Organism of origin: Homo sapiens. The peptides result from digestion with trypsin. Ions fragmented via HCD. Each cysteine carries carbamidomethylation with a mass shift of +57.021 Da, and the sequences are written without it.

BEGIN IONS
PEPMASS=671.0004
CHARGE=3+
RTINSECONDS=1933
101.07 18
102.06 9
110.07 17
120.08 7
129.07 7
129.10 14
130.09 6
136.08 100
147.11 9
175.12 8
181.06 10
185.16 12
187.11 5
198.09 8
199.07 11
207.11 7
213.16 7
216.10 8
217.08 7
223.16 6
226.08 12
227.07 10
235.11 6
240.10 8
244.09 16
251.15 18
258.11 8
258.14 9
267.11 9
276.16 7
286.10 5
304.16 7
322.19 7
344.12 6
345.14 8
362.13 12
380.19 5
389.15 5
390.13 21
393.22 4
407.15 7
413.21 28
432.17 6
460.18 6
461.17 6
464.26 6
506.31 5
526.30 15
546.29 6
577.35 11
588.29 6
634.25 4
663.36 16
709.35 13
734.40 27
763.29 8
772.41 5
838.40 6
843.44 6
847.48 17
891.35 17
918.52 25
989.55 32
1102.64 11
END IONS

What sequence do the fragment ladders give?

The neutral mass is 2009.979 Da for the 3+ precursor at m/z 671.0004.

Reading from the C-terminal end, the y series starts at water plus a proton (19.018):
y1 147.11: +128.09 = K
y2 276.16: +129.05 = E
y3 413.21: +137.05 = H
y4 526.30: +113.09 = L/I
y5 663.36: +137.06 = H
y6 734.40: +71.04 = A
y7 847.48: +113.08 = L/I
y8 918.52: +71.04 = A
y9 989.55: +71.03 = A
y10 1102.64: +113.09 = L/I
The last y ion falls 908.35 short of MH+, which corresponds to residues left unassigned

Reading from the N-terminal end, the b series starts at a proton (1.007):
b2 244.09: +243.08 = a gap that fits D + Q, or E + N, or G + W (order open)
b3 407.15: +163.06 = Y

Joining the ladders at b 407.15 and y 1102.64: 502.20 = residues left unassigned

Partial sequence: [243.08 Da]Y[502.20 Da]LAALAHLHEK. Mass does not tell L from I, so L stands for either.

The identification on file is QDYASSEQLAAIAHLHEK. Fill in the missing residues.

243.08 = QD (calculated 243.086)
502.20 = ASSEQ (calculated 502.202)
The peptide's calculated mass is 2009.981 Da.

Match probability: 99%
Identified fragments: 101.07 = a1; 102.06 = Imm-E; 110.07 = Imm-H; 129.10 = y1-H2O; 130.09 = y1-NH3; 136.08 = Imm-Y; 147.11 = y1; 199.07 = SE-H2O internal; 207.11 = y3²⁺; 216.10 = a2; 217.08 = SE internal; 223.16 = HL-CO internal; 226.08 = b2-H2O; 227.07 = b2-NH3; 235.11 = YA internal; 240.10 = EQ-H2O internal; 244.09 = b2; 251.15 = HL internal; 258.11 = EQ internal; 258.14 = y2-H2O; 267.11 = HE internal; 276.16 = y2; 322.19 = IAH internal; 345.14 = SEQ internal; 380.19 = LHE internal; 389.15 = b3-H2O; 390.13 = b3-NH3; 393.22 = AIAH internal; 407.15 = b3; 413.21 = y3; 432.17 = SSEQ internal; 460.18 = b4-H2O; 461.17 = b4-NH3; 526.30 = y4; 634.25 = b6-H2O; 663.36 = y5; 734.40 = y6; 763.29 = b7-H2O; 847.48 = y7; 891.35 = b8-H2O; 918.52 = y8; 989.55 = y9; 1102.64 = y10